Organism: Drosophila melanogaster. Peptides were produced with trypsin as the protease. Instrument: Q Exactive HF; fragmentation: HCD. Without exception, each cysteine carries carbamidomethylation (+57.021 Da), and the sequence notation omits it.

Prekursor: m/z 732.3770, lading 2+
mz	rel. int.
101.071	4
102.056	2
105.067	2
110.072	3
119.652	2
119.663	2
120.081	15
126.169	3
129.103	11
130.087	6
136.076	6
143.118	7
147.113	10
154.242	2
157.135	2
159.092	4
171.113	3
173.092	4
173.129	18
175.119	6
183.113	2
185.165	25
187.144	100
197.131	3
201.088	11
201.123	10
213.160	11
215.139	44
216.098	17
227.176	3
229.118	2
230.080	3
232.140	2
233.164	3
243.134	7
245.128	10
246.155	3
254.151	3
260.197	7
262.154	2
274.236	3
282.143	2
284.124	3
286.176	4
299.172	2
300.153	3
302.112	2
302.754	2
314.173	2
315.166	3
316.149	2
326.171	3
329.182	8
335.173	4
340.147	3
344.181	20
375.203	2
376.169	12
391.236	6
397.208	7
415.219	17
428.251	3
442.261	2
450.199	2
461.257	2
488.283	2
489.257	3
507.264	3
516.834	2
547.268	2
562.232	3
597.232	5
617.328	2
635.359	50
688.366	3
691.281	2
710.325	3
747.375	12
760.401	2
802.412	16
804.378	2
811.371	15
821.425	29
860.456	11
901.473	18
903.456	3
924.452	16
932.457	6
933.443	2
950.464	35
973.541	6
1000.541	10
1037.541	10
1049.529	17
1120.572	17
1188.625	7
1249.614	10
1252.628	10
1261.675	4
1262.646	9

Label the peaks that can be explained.
y1 +K 147.113; y2 +L 260.197; y3 +M 391.236; y5 +PF 635.359; y7 +GE 821.425; y8 +E 950.464; y9 +V 1049.529; y10 +A 1120.572; y11 +E 1249.614; b2 +TL 215.139; b3 +E 344.181; b4 +A 415.219; y1-H2O 129.103; y1-NH3 130.087; y6-NH3 747.375; y8-H2O 932.457; y8-NH3 933.443; b2-H2O 197.131; b3-H2O 326.171; b4-H2O 397.208; a2 187.144; int AV-CO 143.118; int AV 171.113; int EA-CO 173.092; int EA 201.088; int VE 229.118; int LE 243.134; int PF 245.128; int EAV-H2O 282.143; int GEP 284.124; int EAV 300.153; int LEA 314.173; int PFM 376.169; int PFML 489.257; E immonium 102.056; F immonium 120.081

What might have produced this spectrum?
1. TLEAVEGEPFMLK: 0.99
Likely co-fragmented peptide: SLGGFVVNAELEAR (2+), giving y1 175.119; b2 201.123; y2 246.155; b4 315.166; y4 488.283; y5 617.328; y6 688.366; y8 901.473; y9 1000.541